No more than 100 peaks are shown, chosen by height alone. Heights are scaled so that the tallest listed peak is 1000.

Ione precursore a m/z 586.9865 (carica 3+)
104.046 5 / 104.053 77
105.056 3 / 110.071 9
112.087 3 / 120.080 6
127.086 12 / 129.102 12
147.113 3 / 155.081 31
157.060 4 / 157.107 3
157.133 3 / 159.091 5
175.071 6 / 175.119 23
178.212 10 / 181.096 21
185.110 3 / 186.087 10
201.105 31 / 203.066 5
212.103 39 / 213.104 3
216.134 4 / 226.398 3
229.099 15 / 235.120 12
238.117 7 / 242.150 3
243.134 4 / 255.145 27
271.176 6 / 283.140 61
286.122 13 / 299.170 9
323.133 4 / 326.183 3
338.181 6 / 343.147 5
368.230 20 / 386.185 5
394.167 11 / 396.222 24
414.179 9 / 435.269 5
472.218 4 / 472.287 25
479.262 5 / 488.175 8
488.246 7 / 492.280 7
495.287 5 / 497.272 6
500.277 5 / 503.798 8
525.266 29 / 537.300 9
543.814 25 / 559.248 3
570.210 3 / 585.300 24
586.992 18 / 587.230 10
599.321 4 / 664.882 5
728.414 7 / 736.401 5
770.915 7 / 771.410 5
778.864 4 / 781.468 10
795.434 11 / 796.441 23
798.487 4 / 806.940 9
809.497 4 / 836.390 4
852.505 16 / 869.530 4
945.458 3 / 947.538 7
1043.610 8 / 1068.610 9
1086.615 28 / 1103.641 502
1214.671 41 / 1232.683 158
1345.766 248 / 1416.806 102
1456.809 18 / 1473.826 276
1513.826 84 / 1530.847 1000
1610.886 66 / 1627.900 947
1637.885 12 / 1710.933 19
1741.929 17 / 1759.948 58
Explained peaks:
m/z 104.053: Imm-M
m/z 105.056: Imm-M 13C
m/z 110.071: Imm-H
m/z 112.087: Imm-R-17
m/z 127.086: PG-28 internal
m/z 155.081: PG internal
m/z 157.107: y1-18
m/z 175.119: y1
m/z 186.087: GGA internal
m/z 201.105: a2
m/z 212.103: PGG internal
m/z 213.104: PGG internal 13C
m/z 229.099: b2
m/z 235.120: PH internal
m/z 242.150: GAL internal
m/z 243.134: LE internal
m/z 283.140: PGGA internal
m/z 286.122: b3
m/z 299.170: GGAL internal
m/z 343.147: b4
m/z 386.185: a5
m/z 396.222: PGGAL internal
m/z 414.179: b5
m/z 435.269: y8^2+
m/z 472.287: y4
m/z 495.287: y9-17^2+
m/z 503.798: y9^2+
m/z 525.266: PGGALE internal
m/z 543.814: y10-17^2+
m/z 728.414: y14-18^2+
m/z 781.468: y7-17
m/z 798.487: y7
m/z 852.505: y8-17
m/z 869.530: y8
m/z 1086.615: y10-17
m/z 1103.641: y10
m/z 1214.671: y11-18
m/z 1232.683: y11
m/z 1345.766: y12
m/z 1416.806: y13
m/z 1456.809: y14-17
m/z 1473.826: y14
m/z 1513.826: y15-17
m/z 1530.847: y15
m/z 1610.886: y16-17
m/z 1627.900: y16
Putative peptide: MPGGALEPHAGLRPLSR
Est. probability: 99%
PTMs: none
Molecular formula: C76H127N25O21S
Theoretical neutral mass: 1757.9359 Da
Matched intensity: 89%
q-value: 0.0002
Observed mass: 1757.938 Da
Order not shown by the fragments: G11-R13, P14-S16

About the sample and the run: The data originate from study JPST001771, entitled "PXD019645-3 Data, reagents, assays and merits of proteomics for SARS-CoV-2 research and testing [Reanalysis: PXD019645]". For digestion, trypsin was used. Acquisition was done on Orbitrap Fusion Lumos.